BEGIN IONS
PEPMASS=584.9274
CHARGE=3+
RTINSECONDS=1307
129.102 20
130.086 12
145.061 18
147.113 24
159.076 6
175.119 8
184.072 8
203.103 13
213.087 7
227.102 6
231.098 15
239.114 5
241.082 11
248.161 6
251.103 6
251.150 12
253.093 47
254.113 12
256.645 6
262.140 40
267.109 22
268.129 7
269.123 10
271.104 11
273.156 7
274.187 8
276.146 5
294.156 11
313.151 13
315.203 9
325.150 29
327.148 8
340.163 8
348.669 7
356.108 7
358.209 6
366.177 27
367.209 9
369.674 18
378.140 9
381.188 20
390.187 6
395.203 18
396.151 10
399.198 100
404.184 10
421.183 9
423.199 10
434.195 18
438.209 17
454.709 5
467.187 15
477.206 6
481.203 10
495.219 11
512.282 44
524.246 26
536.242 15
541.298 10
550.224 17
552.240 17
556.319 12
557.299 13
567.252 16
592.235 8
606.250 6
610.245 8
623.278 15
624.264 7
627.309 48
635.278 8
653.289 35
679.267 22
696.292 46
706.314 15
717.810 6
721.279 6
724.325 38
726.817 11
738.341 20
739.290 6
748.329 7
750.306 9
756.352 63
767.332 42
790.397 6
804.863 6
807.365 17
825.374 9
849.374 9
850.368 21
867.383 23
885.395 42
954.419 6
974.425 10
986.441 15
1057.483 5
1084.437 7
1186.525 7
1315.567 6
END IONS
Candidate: (+43.01)-TGVHEEATEEDIHDK (99%)
Cleavages seen: 13 of 14 | Organism: Homo sapiens
What each peak is: 147.113 = y_1 | 262.140 = y_2 | 399.198 = y_3 | 512.282 = y_4 | 256.645 = y_4 2+ | 627.309 = y_5 | 756.352 = y_6 | 885.395 = y_7 | 986.441 = y_8 | 1057.483 = y_9 | 1186.525 = y_10 | 1315.567 = y_11 | 726.817 = y_12 2+ | 804.863 = y_14 2+ | 145.061 = b_1 | 438.209 = b_4 | 567.252 = b_5 | 696.292 = b_6 | 767.332 = b_7 | 129.102 = y_1-H2O | 130.086 = y_1-NH3 | 381.188 = y_3-H2O | 738.341 = y_6-H2O | 369.674 = y_6-H2O 2+ | 867.383 = y_7-H2O | 434.195 = y_7-H2O 2+ | 717.810 = y_12-H2O 2+ | 184.072 = b_2-H2O | 850.368 = b_8-H2O | 273.156 = a_3 | 203.103 = int TE-CO | 213.087 = int TE-H2O | 231.098 = int TE | 239.114 = int HE-CO | 251.150 = int IH | 253.093 = int HD | 267.109 = int HE | 294.156 = int GVH | 366.177 = int VHE | 378.140 = int HEE-H2O | 396.151 = int HEE | 423.199 = int GVHE | 467.187 = int HEEA | 481.203 = int DIHD | 495.219 = int VHEE

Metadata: Sampled organism(s): Homo sapiens. Sample details: clinical group: histologically normal; time: adult; material: CD4+ T cells; extract: basic reversed-phase peptide fractionation; method: basic reversed-phase fractionation, LTQ Orbitrap Elite; fraction: 13. Tandem mass spectra were obtained by HCD.